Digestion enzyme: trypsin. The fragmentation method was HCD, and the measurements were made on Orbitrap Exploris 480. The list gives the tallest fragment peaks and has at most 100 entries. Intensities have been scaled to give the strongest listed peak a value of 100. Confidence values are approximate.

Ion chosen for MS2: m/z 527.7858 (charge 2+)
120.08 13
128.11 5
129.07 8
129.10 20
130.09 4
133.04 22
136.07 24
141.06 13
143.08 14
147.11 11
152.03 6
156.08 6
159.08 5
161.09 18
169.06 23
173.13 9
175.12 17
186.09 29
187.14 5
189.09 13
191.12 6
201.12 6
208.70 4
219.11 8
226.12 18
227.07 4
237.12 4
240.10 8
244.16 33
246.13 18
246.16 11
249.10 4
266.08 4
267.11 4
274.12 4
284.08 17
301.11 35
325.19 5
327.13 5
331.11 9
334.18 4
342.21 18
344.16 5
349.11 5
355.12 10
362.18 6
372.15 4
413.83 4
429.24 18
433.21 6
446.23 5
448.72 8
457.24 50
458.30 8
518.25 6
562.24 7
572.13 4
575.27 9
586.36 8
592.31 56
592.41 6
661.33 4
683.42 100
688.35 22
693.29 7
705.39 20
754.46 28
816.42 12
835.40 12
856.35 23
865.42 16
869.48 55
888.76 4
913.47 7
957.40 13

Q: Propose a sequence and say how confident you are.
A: GQDAPQVIAR
Chance of being right: 0.99

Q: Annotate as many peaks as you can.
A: b2-NH3 169.06, y1 175.12, b2 186.09, y2 246.16, b3-NH3 284.08, b3 301.11, y6^2 342.21, b4-NH3 355.12, b4 372.15, y4 458.30, y5 586.36, y6 683.42, y7 754.46, y8 869.48

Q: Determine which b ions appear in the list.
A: b2, b3 and b4.

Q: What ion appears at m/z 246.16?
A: The peak at m/z 246.16 is the ion y2, which here means the last 2 residues (AR), charge 1+.